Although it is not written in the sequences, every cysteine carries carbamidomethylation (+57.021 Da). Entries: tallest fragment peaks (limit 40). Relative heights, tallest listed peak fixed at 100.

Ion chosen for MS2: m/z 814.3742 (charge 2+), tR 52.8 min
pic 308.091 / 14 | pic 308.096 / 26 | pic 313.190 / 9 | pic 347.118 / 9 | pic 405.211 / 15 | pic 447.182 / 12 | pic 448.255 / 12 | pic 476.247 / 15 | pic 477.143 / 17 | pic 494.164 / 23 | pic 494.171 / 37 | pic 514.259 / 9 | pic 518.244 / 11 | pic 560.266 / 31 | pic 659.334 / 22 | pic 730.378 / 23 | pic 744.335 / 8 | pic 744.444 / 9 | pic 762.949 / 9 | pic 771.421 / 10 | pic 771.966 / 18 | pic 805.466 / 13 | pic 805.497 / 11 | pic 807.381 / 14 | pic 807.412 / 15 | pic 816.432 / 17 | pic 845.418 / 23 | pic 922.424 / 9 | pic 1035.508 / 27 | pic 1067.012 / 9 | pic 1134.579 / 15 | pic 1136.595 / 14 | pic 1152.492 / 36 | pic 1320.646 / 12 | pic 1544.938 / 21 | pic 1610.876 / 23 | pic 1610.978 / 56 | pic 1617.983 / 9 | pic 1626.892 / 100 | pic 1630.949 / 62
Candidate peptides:
* GLAYAPYADLVWCE (prob. 99%)
Elemental formula: C76H106N16O22S | Theoretical neutral mass: 1626.7388 Da | Precursor mass error: -3.1 ppm | Share of listed intensity explained: 34% | Bonds covered: 7 of 13 | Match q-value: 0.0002 | Precursor neutral mass: 1626.734 Da | Specificity: one end was not made by the enzyme | Order not shown by the fragments: G1-Y4, P6-A8, C13-E14
Labelled peaks: 308.09 [y2]; 494.17 [y3]; 1152.49 [y9]; 405.21 [b4]; 476.25 [b5]; 807.41 [b8]; 922.42 [b9]; 1035.51 [b10]; 1134.58 [b11]; 1320.65 [b12]; 448.26 [a5]; 447.18 [internal PYAD]; 514.26 [internal DLVW]; 560.27 [internal PYADL]; 659.33 [internal PYADLV]

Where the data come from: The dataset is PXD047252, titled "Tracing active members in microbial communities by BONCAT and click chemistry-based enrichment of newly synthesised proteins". Species listed for the study: Saccharomyces cerevisiae and Escherichia coli str. K-12 substr. W3110. Experimental condition: extract: newly synthesised protein eluate (amino acid-blocked streptavidin beads). Digestion enzyme: trypsin. Which instrument? Bruker Daltonics timsTOF series.